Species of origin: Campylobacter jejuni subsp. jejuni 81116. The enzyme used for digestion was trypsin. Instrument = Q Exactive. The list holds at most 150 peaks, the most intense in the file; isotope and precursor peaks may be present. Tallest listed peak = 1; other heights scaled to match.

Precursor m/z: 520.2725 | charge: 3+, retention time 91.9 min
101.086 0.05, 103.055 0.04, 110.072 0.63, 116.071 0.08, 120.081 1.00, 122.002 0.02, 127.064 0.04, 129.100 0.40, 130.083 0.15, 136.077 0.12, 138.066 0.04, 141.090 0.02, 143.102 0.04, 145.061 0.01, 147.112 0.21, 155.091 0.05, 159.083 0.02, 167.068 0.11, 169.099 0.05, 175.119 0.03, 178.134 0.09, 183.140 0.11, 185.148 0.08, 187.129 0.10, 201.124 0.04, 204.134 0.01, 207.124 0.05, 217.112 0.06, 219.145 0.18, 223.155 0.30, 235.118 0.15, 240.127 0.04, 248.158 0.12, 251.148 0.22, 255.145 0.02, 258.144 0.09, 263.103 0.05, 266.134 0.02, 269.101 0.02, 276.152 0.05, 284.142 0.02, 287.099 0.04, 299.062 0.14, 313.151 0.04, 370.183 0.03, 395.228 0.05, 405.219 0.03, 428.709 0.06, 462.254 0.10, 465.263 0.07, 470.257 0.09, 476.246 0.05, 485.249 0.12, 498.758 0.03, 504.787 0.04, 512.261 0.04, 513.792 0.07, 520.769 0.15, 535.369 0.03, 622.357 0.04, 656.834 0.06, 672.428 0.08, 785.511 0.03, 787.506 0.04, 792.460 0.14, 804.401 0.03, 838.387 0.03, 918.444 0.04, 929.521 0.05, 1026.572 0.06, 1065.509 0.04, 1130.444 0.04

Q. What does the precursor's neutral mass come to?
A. 1557.796 Da, where the mass equals 3 times (m/z − 1.00728).

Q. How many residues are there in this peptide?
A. Its length is 14 residues.

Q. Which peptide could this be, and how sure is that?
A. VFDGNPHGILNFTK
How sure: confident, 99%

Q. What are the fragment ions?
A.
110.072 H immonium
116.071 y_2-NH3²⁺
120.081 F immonium
147.112 y_1
248.158 y_2
287.099 int. DGN
395.228 y_3
465.263 y_8²⁺
504.787 y_9-H2O²⁺
513.792 y_9²⁺
622.357 y_5
656.834 y_12²⁺
792.460 y_7
929.521 y_8
1026.572 y_9

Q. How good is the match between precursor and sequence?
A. +1.1 ppm, based on a calculated m/z of 520.2719.